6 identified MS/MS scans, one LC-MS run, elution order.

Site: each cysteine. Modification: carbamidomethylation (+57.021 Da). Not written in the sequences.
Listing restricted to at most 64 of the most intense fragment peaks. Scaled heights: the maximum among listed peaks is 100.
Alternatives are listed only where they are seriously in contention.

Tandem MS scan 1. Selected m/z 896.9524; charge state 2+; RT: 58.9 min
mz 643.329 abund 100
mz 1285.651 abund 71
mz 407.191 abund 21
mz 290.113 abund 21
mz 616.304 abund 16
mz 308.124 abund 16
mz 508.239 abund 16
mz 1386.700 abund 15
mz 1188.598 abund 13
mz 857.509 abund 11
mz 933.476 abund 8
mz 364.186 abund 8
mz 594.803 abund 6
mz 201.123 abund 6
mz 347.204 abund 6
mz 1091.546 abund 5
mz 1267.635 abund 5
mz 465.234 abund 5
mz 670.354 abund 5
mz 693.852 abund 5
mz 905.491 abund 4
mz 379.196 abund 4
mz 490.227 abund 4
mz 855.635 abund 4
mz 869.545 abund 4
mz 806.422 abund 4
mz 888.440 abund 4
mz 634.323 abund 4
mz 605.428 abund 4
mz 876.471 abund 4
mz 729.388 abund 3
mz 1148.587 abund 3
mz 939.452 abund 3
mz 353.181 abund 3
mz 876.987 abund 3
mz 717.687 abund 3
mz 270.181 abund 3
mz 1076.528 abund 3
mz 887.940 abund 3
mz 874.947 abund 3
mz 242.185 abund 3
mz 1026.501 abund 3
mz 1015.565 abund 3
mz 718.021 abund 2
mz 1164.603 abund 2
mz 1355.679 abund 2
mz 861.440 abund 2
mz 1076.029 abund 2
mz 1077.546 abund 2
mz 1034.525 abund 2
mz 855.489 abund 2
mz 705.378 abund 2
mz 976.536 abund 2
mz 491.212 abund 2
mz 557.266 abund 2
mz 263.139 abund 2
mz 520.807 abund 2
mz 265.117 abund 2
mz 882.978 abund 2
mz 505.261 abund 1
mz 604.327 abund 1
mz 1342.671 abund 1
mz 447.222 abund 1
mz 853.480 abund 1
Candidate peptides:
- (carb)-TYVTPPGTGFLPGDTAR	probable
Error: +6.2 ppm
Bonds covered: 10 of 16
Observed mass: 1791.890 Da
Explained peaks:
mz 643.329 abund 100 y13++
mz 1285.651 abund 71 y13
mz 407.191 abund 21 b3
mz 290.113 abund 21 b2-H2O
mz 616.304 abund 16 y6
mz 308.124 abund 16 b2
mz 508.239 abund 16 b4
mz 1386.700 abund 15 y14
mz 1188.598 abund 13 y12
mz 857.509 abund 11 unassigned
mz 933.476 abund 8 y9
mz 364.186 abund 8 int. YVT
mz 594.803 abund 6 y12++
mz 201.123 abund 6 int. VT
mz 347.204 abund 6 y3
mz 1091.546 abund 5 y11
mz 1267.635 abund 5 y13-H2O
mz 465.234 abund 5 unassigned
mz 670.354 abund 5 unassigned
mz 693.852 abund 5 y14++
mz 905.491 abund 4 unassigned
mz 379.196 abund 4 a3
mz 490.227 abund 4 b4-H2O
mz 855.635 abund 4 unassigned
mz 869.545 abund 4 unassigned
mz 806.422 abund 4 unassigned
mz 888.440 abund 4 precursor-NH3++
mz 634.323 abund 4 y13-H2O++
mz 605.428 abund 4 unassigned
mz 876.471 abund 4 unassigned
mz 729.388 abund 3 y7
mz 1148.587 abund 3 unassigned
mz 939.452 abund 3 unassigned
mz 353.181 abund 3 int. TPPG
mz 876.987 abund 3 unassigned
mz 717.687 abund 3 unassigned
mz 270.181 abund 3 unassigned
mz 1076.528 abund 3 unassigned
mz 887.940 abund 3 precursor-H2O++
mz 874.947 abund 3 unassigned
mz 242.185 abund 3 unassigned
mz 1026.501 abund 3 unassigned
mz 1015.565 abund 3 unassigned
mz 718.021 abund 2 unassigned
mz 1164.603 abund 2 unassigned
mz 1355.679 abund 2 unassigned
mz 861.440 abund 2 unassigned
mz 1076.029 abund 2 unassigned
mz 1077.546 abund 2 unassigned
mz 1034.525 abund 2 y10
mz 855.489 abund 2 unassigned
mz 705.378 abund 2 unassigned
mz 976.536 abund 2 unassigned
mz 491.212 abund 2 unassigned
mz 557.266 abund 2 unassigned
mz 263.139 abund 2 int. YV
mz 520.807 abund 2 unassigned
mz 265.117 abund 2 unassigned
mz 882.978 abund 2 unassigned
mz 505.261 abund 1 unassigned
mz 604.327 abund 1 unassigned
mz 1342.671 abund 1 unassigned
mz 447.222 abund 1 unassigned
mz 853.480 abund 1 unassigned

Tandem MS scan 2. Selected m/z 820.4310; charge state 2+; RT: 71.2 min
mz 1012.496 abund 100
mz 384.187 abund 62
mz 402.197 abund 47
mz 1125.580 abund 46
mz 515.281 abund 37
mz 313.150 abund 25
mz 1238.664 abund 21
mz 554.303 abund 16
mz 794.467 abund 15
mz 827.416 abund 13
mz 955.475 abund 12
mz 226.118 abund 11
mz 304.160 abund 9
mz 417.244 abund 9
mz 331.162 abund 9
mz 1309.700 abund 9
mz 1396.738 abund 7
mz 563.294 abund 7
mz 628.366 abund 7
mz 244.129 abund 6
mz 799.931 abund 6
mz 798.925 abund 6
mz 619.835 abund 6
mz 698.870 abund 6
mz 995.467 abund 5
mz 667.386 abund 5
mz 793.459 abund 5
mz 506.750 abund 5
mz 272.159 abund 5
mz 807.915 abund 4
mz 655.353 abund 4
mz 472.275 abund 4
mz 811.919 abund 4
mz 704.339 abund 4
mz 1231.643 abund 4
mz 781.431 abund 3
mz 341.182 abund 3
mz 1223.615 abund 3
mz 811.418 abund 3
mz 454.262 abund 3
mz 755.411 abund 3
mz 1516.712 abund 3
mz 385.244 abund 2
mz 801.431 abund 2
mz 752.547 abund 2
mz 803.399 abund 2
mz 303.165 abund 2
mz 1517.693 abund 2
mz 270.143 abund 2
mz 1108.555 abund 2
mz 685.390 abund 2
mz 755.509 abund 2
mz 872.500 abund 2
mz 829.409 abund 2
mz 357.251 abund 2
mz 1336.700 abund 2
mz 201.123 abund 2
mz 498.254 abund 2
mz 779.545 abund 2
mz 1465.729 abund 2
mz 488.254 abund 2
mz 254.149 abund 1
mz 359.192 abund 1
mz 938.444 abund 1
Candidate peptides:
- (carb)-SLSALIGQCIHIER	confident
Error: -2.3 ppm
Bonds covered: 12 of 13
Observed mass: 1638.847 Da
Explained peaks:
mz 1012.496 abund 100 y8
mz 384.187 abund 62 b4-H2O
mz 402.197 abund 47 b4
mz 1125.580 abund 46 y9
mz 515.281 abund 37 b5
mz 313.150 abund 25 b3-H2O
mz 1238.664 abund 21 y10
mz 554.303 abund 16 y4
mz 794.467 abund 15 unassigned
mz 827.416 abund 13 y6
mz 955.475 abund 12 y7
mz 226.118 abund 11 b2-H2O
mz 304.160 abund 9 y2
mz 417.244 abund 9 y3
mz 331.162 abund 9 b3
mz 1309.700 abund 9 y11
mz 1396.738 abund 7 y12
mz 563.294 abund 7 y9++
mz 628.366 abund 7 b6
mz 244.129 abund 6 b2
mz 799.931 abund 6 unassigned
mz 798.925 abund 6 unassigned
mz 619.835 abund 6 y10++
mz 698.870 abund 6 y12++
mz 995.467 abund 5 y8-NH3
mz 667.386 abund 5 y5
mz 793.459 abund 5 unassigned
mz 506.750 abund 5 y8++
mz 272.159 abund 5 int. LSA
mz 807.915 abund 4 unassigned
mz 655.353 abund 4 y11++
mz 472.275 abund 4 unassigned
mz 811.919 abund 4 precursor-NH3++
mz 704.339 abund 4 unassigned
mz 1231.643 abund 4 unassigned
mz 781.431 abund 3 unassigned
mz 341.182 abund 3 unassigned
mz 1223.615 abund 3 b11
mz 811.418 abund 3 precursor-H2O++
mz 454.262 abund 3 unassigned
mz 755.411 abund 3 y13++
mz 1516.712 abund 3 unassigned
mz 385.244 abund 2 int. LSAL
mz 801.431 abund 2 unassigned
mz 752.547 abund 2 unassigned
mz 803.399 abund 2 unassigned
mz 303.165 abund 2 a3
mz 1517.693 abund 2 unassigned
mz 270.143 abund 2 unassigned
mz 1108.555 abund 2 y9-NH3
mz 685.390 abund 2 b7
mz 755.509 abund 2 unassigned
mz 872.500 abund 2 unassigned
mz 829.409 abund 2 unassigned
mz 357.251 abund 2 unassigned
mz 1336.700 abund 2 b12
mz 201.123 abund 2 int. LS
mz 498.254 abund 2 unassigned
mz 779.545 abund 2 unassigned
mz 1465.729 abund 2 unassigned
mz 488.254 abund 2 unassigned
mz 254.149 abund 1 int. LSA-H2O
mz 359.192 abund 1 unassigned
mz 938.444 abund 1 y7-NH3

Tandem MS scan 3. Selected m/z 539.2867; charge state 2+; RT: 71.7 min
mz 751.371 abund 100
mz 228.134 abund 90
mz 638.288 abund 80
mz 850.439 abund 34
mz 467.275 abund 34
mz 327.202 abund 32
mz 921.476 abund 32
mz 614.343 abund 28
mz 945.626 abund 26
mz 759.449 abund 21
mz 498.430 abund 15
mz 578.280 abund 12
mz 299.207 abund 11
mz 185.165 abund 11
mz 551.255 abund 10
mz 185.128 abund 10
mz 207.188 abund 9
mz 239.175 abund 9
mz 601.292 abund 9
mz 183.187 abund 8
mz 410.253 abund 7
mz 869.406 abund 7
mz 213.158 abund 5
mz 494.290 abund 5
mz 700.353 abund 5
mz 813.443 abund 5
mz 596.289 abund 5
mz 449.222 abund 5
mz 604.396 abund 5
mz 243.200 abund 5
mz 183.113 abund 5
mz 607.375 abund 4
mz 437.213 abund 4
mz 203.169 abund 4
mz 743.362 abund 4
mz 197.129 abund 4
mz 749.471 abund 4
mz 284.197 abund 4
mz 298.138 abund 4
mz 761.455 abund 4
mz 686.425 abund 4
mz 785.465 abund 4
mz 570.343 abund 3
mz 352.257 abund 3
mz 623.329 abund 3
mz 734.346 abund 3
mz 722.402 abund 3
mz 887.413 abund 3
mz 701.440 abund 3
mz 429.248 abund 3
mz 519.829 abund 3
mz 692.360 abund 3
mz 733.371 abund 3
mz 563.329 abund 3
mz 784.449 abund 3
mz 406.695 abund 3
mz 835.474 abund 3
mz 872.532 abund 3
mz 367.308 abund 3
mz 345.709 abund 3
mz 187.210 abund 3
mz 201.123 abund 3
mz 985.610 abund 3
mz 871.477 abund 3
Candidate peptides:
- (carb)-LAVISNFDR	confident
Error: -2.4 ppm
Bonds covered: 6 of 8
Observed mass: 1076.559 Da
Explained peaks:
mz 751.371 abund 100 y6
mz 228.134 abund 90 b2
mz 638.288 abund 80 y5
mz 850.439 abund 34 y7
mz 467.275 abund 34 unassigned
mz 327.202 abund 32 b3
mz 921.476 abund 32 y8
mz 614.343 abund 28 unassigned
mz 945.626 abund 26 unassigned
mz 759.449 abund 21 unassigned
mz 498.430 abund 15 unassigned
mz 578.280 abund 12 unassigned
mz 299.207 abund 11 a3
mz 185.165 abund 11 int. VI-CO
mz 551.255 abund 10 y4
mz 185.128 abund 10 unassigned
mz 207.188 abund 9 unassigned
mz 239.175 abund 9 unassigned
mz 601.292 abund 9 unassigned
mz 183.187 abund 8 unassigned
mz 410.253 abund 7 unassigned
mz 869.406 abund 7 unassigned
mz 213.158 abund 5 int. VI
mz 494.290 abund 5 unassigned
mz 700.353 abund 5 unassigned
mz 813.443 abund 5 unassigned
mz 596.289 abund 5 unassigned
mz 449.222 abund 5 unassigned
mz 604.396 abund 5 unassigned
mz 243.200 abund 5 unassigned
mz 183.113 abund 5 int. IS-H2O
mz 607.375 abund 4 unassigned
mz 437.213 abund 4 y3
mz 203.169 abund 4 unassigned
mz 743.362 abund 4 unassigned
mz 197.129 abund 4 unassigned
mz 749.471 abund 4 unassigned
mz 284.197 abund 4 int. AVI
mz 298.138 abund 4 unassigned
mz 761.455 abund 4 unassigned
mz 686.425 abund 4 unassigned
mz 785.465 abund 4 unassigned
mz 570.343 abund 3 unassigned
mz 352.257 abund 3 unassigned
mz 623.329 abund 3 unassigned
mz 734.346 abund 3 y6-NH3
mz 722.402 abund 3 unassigned
mz 887.413 abund 3 unassigned
mz 701.440 abund 3 unassigned
mz 429.248 abund 3 unassigned
mz 519.829 abund 3 unassigned
mz 692.360 abund 3 unassigned
mz 733.371 abund 3 unassigned
mz 563.329 abund 3 unassigned
mz 784.449 abund 3 unassigned
mz 406.695 abund 3 unassigned
mz 835.474 abund 3 unassigned
mz 872.532 abund 3 unassigned
mz 367.308 abund 3 unassigned
mz 345.709 abund 3 unassigned
mz 187.210 abund 3 unassigned
mz 201.123 abund 3 int. IS
mz 985.610 abund 3 unassigned
mz 871.477 abund 3 unassigned

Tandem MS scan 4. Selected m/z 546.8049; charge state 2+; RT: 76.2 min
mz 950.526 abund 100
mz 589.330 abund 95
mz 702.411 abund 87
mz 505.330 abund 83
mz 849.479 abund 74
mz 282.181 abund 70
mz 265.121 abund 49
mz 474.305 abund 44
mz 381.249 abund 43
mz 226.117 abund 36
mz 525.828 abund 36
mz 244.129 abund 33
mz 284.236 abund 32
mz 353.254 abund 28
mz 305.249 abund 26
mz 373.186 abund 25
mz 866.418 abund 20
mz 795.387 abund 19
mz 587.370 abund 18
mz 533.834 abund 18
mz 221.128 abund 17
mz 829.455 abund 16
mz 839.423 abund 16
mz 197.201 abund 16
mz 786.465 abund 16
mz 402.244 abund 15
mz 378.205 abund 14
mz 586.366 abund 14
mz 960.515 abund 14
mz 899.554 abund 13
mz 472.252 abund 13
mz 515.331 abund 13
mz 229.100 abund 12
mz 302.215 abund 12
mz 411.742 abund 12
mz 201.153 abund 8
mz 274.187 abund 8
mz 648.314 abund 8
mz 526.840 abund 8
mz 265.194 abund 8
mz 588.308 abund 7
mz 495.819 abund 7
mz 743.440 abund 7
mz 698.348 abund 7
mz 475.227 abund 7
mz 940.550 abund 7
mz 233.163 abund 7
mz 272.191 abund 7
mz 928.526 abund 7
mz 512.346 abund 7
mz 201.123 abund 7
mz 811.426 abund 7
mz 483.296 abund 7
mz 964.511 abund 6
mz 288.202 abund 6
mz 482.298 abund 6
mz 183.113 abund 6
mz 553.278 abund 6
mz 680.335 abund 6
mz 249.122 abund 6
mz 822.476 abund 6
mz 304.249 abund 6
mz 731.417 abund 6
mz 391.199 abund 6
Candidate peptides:
- (carb)-VTFLDTVVR	confident
Error: -2.1 ppm
Bonds covered: 6 of 8
Observed mass: 1091.595 Da
Explained peaks:
mz 950.526 abund 100 y8
mz 589.330 abund 95 y5
mz 702.411 abund 87 y6
mz 505.330 abund 83 unassigned
mz 849.479 abund 74 y7
mz 282.181 abund 70 unassigned
mz 265.121 abund 49 unassigned
mz 474.305 abund 44 y4
mz 381.249 abund 43 unassigned
mz 226.117 abund 36 b2-H2O
mz 525.828 abund 36 unassigned
mz 244.129 abund 33 b2
mz 284.236 abund 32 unassigned
mz 353.254 abund 28 unassigned
mz 305.249 abund 26 unassigned
mz 373.186 abund 25 b3-H2O
mz 866.418 abund 20 unassigned
mz 795.387 abund 19 unassigned
mz 587.370 abund 18 unassigned
mz 533.834 abund 18 unassigned
mz 221.128 abund 17 unassigned
mz 829.455 abund 16 unassigned
mz 839.423 abund 16 unassigned
mz 197.201 abund 16 unassigned
mz 786.465 abund 16 unassigned
mz 402.244 abund 15 unassigned
mz 378.205 abund 14 unassigned
mz 586.366 abund 14 unassigned
mz 960.515 abund 14 unassigned
mz 899.554 abund 13 unassigned
mz 472.252 abund 13 unassigned
mz 515.331 abund 13 unassigned
mz 229.100 abund 12 unassigned
mz 302.215 abund 12 unassigned
mz 411.742 abund 12 unassigned
mz 201.153 abund 8 unassigned
mz 274.187 abund 8 y2
mz 648.314 abund 8 unassigned
mz 526.840 abund 8 unassigned
mz 265.194 abund 8 unassigned
mz 588.308 abund 7 unassigned
mz 495.819 abund 7 unassigned
mz 743.440 abund 7 unassigned
mz 698.348 abund 7 unassigned
mz 475.227 abund 7 unassigned
mz 940.550 abund 7 unassigned
mz 233.163 abund 7 unassigned
mz 272.191 abund 7 unassigned
mz 928.526 abund 7 unassigned
mz 512.346 abund 7 unassigned
mz 201.123 abund 7 unassigned
mz 811.426 abund 7 unassigned
mz 483.296 abund 7 unassigned
mz 964.511 abund 6 unassigned
mz 288.202 abund 6 unassigned
mz 482.298 abund 6 unassigned
mz 183.113 abund 6 unassigned
mz 553.278 abund 6 unassigned
mz 680.335 abund 6 unassigned
mz 249.122 abund 6 unassigned
mz 822.476 abund 6 unassigned
mz 304.249 abund 6 unassigned
mz 731.417 abund 6 unassigned
mz 391.199 abund 6 b3

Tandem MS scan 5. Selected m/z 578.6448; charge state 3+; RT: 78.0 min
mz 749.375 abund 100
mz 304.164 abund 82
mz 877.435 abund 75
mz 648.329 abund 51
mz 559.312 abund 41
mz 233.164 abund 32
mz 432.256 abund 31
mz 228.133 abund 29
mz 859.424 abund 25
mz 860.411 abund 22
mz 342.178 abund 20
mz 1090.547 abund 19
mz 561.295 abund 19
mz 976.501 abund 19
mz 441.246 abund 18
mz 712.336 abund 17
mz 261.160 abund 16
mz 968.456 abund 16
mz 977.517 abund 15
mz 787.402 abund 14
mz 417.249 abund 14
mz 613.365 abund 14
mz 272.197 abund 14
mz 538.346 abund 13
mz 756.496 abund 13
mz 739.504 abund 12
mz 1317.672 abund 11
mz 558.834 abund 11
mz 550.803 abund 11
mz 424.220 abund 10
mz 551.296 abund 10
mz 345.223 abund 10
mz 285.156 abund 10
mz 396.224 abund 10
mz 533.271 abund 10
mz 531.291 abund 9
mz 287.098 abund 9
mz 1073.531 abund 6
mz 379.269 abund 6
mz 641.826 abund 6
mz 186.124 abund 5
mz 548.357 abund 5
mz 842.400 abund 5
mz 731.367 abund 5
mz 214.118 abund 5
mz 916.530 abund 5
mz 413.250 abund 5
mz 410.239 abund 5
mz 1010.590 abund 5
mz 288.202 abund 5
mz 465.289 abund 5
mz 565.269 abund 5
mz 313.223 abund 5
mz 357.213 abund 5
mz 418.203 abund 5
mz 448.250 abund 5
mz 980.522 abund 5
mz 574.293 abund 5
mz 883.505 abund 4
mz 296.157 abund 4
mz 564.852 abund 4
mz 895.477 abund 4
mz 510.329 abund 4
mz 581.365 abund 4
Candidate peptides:
- (carb)-LFIGGLNVQTSESGLR	confident
Error: +1.0 ppm
Bonds covered: 12 of 15
Observed mass: 1732.913 Da
Explained peaks:
mz 749.375 abund 100 y7
mz 304.164 abund 82 b2
mz 877.435 abund 75 y8
mz 648.329 abund 51 y6
mz 559.312 abund 41 unassigned
mz 233.164 abund 32 int. FI-CO
mz 432.256 abund 31 y4
mz 228.133 abund 29 int. LN
mz 859.424 abund 25 y8-H2O
mz 860.411 abund 22 y8-NH3
mz 342.178 abund 20 int. NVQ
mz 1090.547 abund 19 y10
mz 561.295 abund 19 y5
mz 976.501 abund 19 y9
mz 441.246 abund 18 unassigned
mz 712.336 abund 17 unassigned
mz 261.160 abund 16 int. FI
mz 968.456 abund 16 unassigned
mz 977.517 abund 15 unassigned
mz 787.402 abund 14 unassigned
mz 417.249 abund 14 b3
mz 613.365 abund 14 unassigned
mz 272.197 abund 14 unassigned
mz 538.346 abund 13 unassigned
mz 756.496 abund 13 unassigned
mz 739.504 abund 12 unassigned
mz 1317.672 abund 11 y13
mz 558.834 abund 11 unassigned
mz 550.803 abund 11 unassigned
mz 424.220 abund 10 unassigned
mz 551.296 abund 10 unassigned
mz 345.223 abund 10 y3
mz 285.156 abund 10 int. GLN
mz 396.224 abund 10 unassigned
mz 533.271 abund 10 unassigned
mz 531.291 abund 9 b5
mz 287.098 abund 9 unassigned
mz 1073.531 abund 6 unassigned
mz 379.269 abund 6 unassigned
mz 641.826 abund 6 unassigned
mz 186.124 abund 5 int. NV-CO
mz 548.357 abund 5 unassigned
mz 842.400 abund 5 unassigned
mz 731.367 abund 5 y7-H2O
mz 214.118 abund 5 int. NV
mz 916.530 abund 5 unassigned
mz 413.250 abund 5 unassigned
mz 410.239 abund 5 unassigned
mz 1010.590 abund 5 unassigned
mz 288.202 abund 5 y2
mz 465.289 abund 5 unassigned
mz 565.269 abund 5 unassigned
mz 313.223 abund 5 unassigned
mz 357.213 abund 5 unassigned
mz 418.203 abund 5 unassigned
mz 448.250 abund 5 unassigned
mz 980.522 abund 5 unassigned
mz 574.293 abund 5 unassigned
mz 883.505 abund 4 unassigned
mz 296.157 abund 4 unassigned
mz 564.852 abund 4 unassigned
mz 895.477 abund 4 unassigned
mz 510.329 abund 4 unassigned
mz 581.365 abund 4 unassigned

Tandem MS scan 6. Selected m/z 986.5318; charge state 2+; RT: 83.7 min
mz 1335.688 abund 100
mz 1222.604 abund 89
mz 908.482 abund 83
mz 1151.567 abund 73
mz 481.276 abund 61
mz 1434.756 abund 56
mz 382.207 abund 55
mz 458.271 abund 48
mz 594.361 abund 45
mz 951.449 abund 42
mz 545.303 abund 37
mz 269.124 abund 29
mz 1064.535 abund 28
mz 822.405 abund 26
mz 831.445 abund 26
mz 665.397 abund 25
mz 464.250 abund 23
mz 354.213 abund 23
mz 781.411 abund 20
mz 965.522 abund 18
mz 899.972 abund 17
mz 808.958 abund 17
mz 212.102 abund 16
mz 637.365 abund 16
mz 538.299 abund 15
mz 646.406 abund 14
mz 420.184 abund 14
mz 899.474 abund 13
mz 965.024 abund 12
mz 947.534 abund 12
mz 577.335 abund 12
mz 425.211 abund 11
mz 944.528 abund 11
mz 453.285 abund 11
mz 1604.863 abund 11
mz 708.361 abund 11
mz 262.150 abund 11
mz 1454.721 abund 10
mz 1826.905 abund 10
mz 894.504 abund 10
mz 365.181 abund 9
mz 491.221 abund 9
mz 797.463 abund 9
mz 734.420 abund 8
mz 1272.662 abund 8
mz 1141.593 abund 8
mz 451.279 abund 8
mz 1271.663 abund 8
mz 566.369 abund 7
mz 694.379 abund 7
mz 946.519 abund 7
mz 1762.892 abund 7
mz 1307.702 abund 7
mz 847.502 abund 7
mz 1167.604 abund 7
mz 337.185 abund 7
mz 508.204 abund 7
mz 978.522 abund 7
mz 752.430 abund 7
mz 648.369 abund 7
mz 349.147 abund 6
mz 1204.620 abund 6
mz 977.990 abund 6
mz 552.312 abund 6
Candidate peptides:
- (carb)-LPNGLVIASLENYSPVSR	confident
Error: +3.3 ppm
Bonds covered: 14 of 17
Observed mass: 1971.049 Da
Explained peaks:
mz 1335.688 abund 100 y12
mz 1222.604 abund 89 y11
mz 908.482 abund 83 y17++
mz 1151.567 abund 73 y10
mz 481.276 abund 61 int. PNGLV
mz 1434.756 abund 56 y13
mz 382.207 abund 55 int. PNGL
mz 458.271 abund 48 y4
mz 594.361 abund 45 int. PNGLVI
mz 951.449 abund 42 y8
mz 545.303 abund 37 y5
mz 269.124 abund 29 int. PNG
mz 1064.535 abund 28 y9
mz 822.405 abund 26 y7
mz 831.445 abund 26 unassigned
mz 665.397 abund 25 unassigned
mz 464.250 abund 23 unassigned
mz 354.213 abund 23 unassigned
mz 781.411 abund 20 unassigned
mz 965.522 abund 18 unassigned
mz 899.972 abund 17 y17-NH3++
mz 808.958 abund 17 unassigned
mz 212.102 abund 16 int. PN
mz 637.365 abund 16 b6
mz 538.299 abund 15 b5
mz 646.406 abund 14 unassigned
mz 420.184 abund 14 unassigned
mz 899.474 abund 13 y17-H2O++
mz 965.024 abund 12 unassigned
mz 947.534 abund 12 unassigned
mz 577.335 abund 12 unassigned
mz 425.211 abund 11 b4
mz 944.528 abund 11 unassigned
mz 453.285 abund 11 unassigned
mz 1604.863 abund 11 y15
mz 708.361 abund 11 y6
mz 262.150 abund 11 y2
mz 1454.721 abund 10 unassigned
mz 1826.905 abund 10 unassigned
mz 894.504 abund 10 unassigned
mz 365.181 abund 9 unassigned
mz 491.221 abund 9 unassigned
mz 797.463 abund 9 unassigned
mz 734.420 abund 8 unassigned
mz 1272.662 abund 8 unassigned
mz 1141.593 abund 8 unassigned
mz 451.279 abund 8 unassigned
mz 1271.663 abund 8 unassigned
mz 566.369 abund 7 unassigned
mz 694.379 abund 7 unassigned
mz 946.519 abund 7 unassigned
mz 1762.892 abund 7 unassigned
mz 1307.702 abund 7 unassigned
mz 847.502 abund 7 unassigned
mz 1167.604 abund 7 unassigned
mz 337.185 abund 7 unassigned
mz 508.204 abund 7 unassigned
mz 978.522 abund 7 unassigned
mz 752.430 abund 7 unassigned
mz 648.369 abund 7 unassigned
mz 349.147 abund 6 unassigned
mz 1204.620 abund 6 unassigned
mz 977.990 abund 6 unassigned
mz 552.312 abund 6 unassigned

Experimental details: Biological source: Homo sapiens. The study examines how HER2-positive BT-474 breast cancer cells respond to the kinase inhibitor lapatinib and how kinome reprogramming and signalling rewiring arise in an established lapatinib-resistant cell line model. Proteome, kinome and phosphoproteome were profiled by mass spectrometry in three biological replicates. Sample details: strain: BT-474; material: cultured breast cancer cells; extract: full proteome, hydrophilic strong anion exchange fractionation; fraction: 6. Digestion of the proteins employed trypsin. Fragmentation used: HCD.